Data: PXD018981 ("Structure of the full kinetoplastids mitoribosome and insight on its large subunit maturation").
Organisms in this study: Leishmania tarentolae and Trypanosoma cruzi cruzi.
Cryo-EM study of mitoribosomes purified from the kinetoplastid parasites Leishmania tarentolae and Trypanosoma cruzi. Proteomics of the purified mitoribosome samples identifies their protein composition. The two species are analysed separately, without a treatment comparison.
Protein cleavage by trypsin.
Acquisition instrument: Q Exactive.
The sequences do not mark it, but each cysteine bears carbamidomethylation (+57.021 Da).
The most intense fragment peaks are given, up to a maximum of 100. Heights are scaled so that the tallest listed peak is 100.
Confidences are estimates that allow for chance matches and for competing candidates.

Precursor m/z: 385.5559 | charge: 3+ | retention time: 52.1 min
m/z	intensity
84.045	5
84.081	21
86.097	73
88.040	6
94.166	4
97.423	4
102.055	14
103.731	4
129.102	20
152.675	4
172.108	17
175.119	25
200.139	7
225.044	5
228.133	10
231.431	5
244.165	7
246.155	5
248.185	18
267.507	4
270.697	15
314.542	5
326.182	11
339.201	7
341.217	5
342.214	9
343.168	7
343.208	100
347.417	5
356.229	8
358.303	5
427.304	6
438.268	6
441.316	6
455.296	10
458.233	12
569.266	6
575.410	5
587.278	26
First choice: VKNLIEDPAR (almost certain)
Mods: none
Calculated monoisotopic mass: 1153.6455 Da
Bond coverage: 7 of 9
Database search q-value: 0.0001
Order not fixed by the main ion series: V1-N3
Peak annotations: 84.045: imm. E-H2O, 84.081: imm. K-NH3, 86.097: imm. L/I, 88.040: imm. D, 102.055: imm. E, 172.108: y3(2+), 175.119: y1, 200.139: internal-NL-CO, 228.133: internal-NL, 246.155: y2, 326.182: y3-NH3, 341.217: internal-NLI, 342.214: b3, 343.208: y3, 356.229: internal-KNL, 427.304: a4, 438.268: b4-NH3, 455.296: b4, 458.233: y4, 569.266: y5-H2O, 587.278: y5